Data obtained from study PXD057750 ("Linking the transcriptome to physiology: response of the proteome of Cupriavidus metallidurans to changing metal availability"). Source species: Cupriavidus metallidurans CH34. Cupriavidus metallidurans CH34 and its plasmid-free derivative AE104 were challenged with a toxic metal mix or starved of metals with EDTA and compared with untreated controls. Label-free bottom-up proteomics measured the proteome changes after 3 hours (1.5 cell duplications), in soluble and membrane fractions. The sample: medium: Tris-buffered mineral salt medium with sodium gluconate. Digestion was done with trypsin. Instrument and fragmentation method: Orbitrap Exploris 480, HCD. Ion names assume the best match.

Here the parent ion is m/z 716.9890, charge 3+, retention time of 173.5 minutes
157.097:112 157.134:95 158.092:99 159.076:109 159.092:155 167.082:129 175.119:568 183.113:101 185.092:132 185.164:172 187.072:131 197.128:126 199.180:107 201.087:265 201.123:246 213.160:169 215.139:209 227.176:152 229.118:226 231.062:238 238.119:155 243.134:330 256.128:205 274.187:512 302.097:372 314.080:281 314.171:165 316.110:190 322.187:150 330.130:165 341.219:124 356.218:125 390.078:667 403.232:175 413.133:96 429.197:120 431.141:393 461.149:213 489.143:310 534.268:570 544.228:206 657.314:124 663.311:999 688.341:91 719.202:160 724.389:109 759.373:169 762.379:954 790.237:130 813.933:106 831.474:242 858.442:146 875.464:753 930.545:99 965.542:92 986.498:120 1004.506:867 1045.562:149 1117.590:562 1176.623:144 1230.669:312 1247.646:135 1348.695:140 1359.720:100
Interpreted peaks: {"y1-NH3": 158.092, "int DA-CO": 159.076, "y1": 175.119, "int LV-CO": 185.164, "int DA": 187.072, "int LL-CO": 199.180, "int AE": 201.087, "int VE-CO": 201.123, "int LV": 213.160, "int EL-CO": 215.139, "int LL": 227.176, "int VE": 229.118, "int DD": 231.062, "int EL": 243.134, "y2": 274.187, "int DDA": 302.097, "int AEL": 314.171, "int VDD": 330.130, "int ELL": 356.218, "b3": 390.078, "y3": 403.232, "int DAEL": 429.197, "int DDAE": 431.141, "a4": 461.149, "b4": 489.143, "y4": 534.268, "y5": 663.311, "b6": 719.202, "y6": 762.379, "b7": 790.237, "y7-NH3": 858.442, "y7": 875.464, "y8-H2O": 986.498, "y8": 1004.506, "y9": 1117.590, "y10": 1230.669, "y11": 1359.720}
Interpretation: C(+39.99)DMVDDAELLELVEMEVR
Estimated probability: 0.70